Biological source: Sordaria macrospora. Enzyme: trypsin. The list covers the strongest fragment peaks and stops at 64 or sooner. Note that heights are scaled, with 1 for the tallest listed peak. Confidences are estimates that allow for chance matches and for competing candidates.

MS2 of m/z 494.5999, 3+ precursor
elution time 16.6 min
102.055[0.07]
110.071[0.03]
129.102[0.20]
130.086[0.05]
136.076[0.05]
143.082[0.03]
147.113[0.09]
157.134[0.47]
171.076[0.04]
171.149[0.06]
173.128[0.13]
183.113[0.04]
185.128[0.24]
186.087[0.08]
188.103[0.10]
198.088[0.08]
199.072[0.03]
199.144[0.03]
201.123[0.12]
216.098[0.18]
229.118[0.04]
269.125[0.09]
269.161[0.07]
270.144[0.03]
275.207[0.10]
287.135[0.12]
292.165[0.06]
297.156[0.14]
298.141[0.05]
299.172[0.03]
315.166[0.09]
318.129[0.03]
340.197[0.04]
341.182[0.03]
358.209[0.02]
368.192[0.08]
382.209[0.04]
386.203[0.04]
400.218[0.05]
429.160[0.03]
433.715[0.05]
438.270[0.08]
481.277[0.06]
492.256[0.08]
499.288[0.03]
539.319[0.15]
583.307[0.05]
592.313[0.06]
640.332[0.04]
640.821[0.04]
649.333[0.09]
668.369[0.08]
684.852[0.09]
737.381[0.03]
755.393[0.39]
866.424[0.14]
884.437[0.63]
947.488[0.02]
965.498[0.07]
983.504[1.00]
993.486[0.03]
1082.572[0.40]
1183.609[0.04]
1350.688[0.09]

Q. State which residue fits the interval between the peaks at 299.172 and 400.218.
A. The gap comes to 101.046. The residue that fits is threonine (T), residue mass 101.048.

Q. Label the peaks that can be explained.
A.
102.055: E immonium
129.102: y1-H2O
130.086: y1-NH3
136.076: Y immonium
147.113: y1
157.134: a2
171.149: internal VV-CO
173.128: internal TV-CO
183.113: internal TV-H2O
185.128: b2
186.087: internal AN
188.103: internal NT-CO
198.088: internal NT-H2O
199.144: internal VV
201.123: internal TV
216.098: internal NT
229.118: internal VE
269.125: internal ANT-H2O
275.207: y2
287.135: internal ANT
292.165: internal YK
297.156: internal NTV-H2O
299.172: b3
315.166: internal NTV
318.129: internal SET
382.209: b4-H2O
386.203: internal ANTV
400.218: b4
433.715: y7-H2O++
438.270: y3
481.277: b5-H2O
492.256: y8++
499.288: b5
539.319: y4
583.307: y10-H2O++
592.313: y10++
640.332: y11-H2O++
640.821: y11-NH3++
649.333: y11++
684.852: y12++
737.381: y6-H2O
755.393: y6
866.424: y7-H2O
884.437: y7
965.498: y8-H2O
983.504: y8
1082.572: y9
1183.609: y10
1350.688: y12-H2O

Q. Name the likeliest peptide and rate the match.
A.
  LANTVVESETYKK (prob. 99%)

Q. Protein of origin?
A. PH domain-containing protein (SMACR_00211, A0A8S9A1B3), residues 210 to 222.

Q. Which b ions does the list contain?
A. b2, b3, b4 and b5.

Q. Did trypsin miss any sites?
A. 1 (after K12).

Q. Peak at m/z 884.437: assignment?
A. Assignment for m/z 884.437: y7, i.e. the last 7 residues (ESETYKK), charge 1+.